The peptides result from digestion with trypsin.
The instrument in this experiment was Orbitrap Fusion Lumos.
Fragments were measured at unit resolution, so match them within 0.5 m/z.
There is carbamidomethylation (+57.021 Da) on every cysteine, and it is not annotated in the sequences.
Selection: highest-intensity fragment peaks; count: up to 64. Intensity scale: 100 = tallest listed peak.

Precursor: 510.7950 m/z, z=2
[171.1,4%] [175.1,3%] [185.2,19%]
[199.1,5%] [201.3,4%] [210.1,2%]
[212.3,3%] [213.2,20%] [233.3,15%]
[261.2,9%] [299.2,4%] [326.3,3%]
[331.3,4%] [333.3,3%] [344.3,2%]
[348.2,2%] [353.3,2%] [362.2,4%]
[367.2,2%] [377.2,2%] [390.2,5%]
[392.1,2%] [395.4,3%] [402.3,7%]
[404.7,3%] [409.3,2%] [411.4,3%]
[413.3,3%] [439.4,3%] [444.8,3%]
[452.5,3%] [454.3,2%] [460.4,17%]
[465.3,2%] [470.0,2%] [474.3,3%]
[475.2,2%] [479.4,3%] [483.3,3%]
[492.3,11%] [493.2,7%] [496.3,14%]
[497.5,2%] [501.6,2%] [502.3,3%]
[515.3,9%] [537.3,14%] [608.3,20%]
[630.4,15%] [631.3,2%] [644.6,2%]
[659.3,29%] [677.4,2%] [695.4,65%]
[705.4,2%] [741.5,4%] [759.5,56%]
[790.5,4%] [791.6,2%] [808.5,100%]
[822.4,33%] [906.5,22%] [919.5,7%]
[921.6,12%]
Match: VLLSAFTNR - 0.99
PTMs: none | Molecular formula: C46H77N13O13 | Backbone bonds with an ion: 7 of 8 | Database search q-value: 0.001 | Neutral mass: 1019.575 Da | Order not shown by the fragments: T7-N8
What each peak is: 808.5 [y7]; 695.4 [y6]; 608.3 [y5]; 213.2 [b2]; 185.2 [a2]; 537.3 [y4]; 921.6 [y8]; 390.2 [y3]; 790.5 [y7-H2O]; 326.3 [b3]; 175.1 [y1]; 413.3 [b4]; 791.6 [y7-H2O 13C]